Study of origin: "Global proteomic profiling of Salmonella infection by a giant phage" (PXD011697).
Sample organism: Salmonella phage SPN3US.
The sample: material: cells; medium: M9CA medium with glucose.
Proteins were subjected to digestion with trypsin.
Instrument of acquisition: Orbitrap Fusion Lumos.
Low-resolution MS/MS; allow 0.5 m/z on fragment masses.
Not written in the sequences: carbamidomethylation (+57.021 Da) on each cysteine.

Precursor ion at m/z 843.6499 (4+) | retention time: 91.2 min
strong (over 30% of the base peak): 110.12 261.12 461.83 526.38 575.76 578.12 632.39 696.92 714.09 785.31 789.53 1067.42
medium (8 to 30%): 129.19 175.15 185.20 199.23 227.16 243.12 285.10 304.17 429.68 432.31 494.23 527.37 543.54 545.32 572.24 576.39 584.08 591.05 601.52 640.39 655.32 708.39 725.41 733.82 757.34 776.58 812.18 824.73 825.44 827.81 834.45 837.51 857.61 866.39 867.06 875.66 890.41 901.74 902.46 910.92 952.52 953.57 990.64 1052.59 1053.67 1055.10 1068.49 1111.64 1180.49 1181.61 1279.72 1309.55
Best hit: HM[+15.9949]TADAAAHEVIEGQATALEELDDEYLKER
Chance of being right: 99%
Mods: oxidation on M2; Molecular formula: C142H223N39O54S; Monoisotopic mass: 3370.5623 Da; Error: +2.4 ppm; Bonds covered: 24 of 29; Residues whose order the peaks leave open: H1-M2, T3-D5, L19-E20
Annotation: y1+ (175.15) | y2+ (304.17) | y3+ (432.31) | y4+ (545.32) | y5+ (708.39) | y6+ (837.51) | y7+ (952.52) | y8+ (1067.42) | y9+ (1180.49) | y9++ (591.05) | y10+ (1309.55) | y12++ (776.58) | y17++ (990.64) | y18++ (1055.10) | y19++ (1111.64) | b2+ (285.10) | b5+ (572.24) | b7+ (714.09) | b8+ (785.31) | b9++ (461.83) | b10++ (526.38) | b11++ (575.76) | b12++ (632.39) | b13++ (696.92) | b14++ (725.41) | b15++ (789.53) | b16++ (824.73) | b17++ (875.66) | b17+++ (584.08) | b18++ (910.92) | b17-H2O++ (866.39) | a8+ (757.34) | H immonium (110.12) | y7+ 13C (953.57) | y8+ 13C (1068.49) | y9+ 13C (1181.61)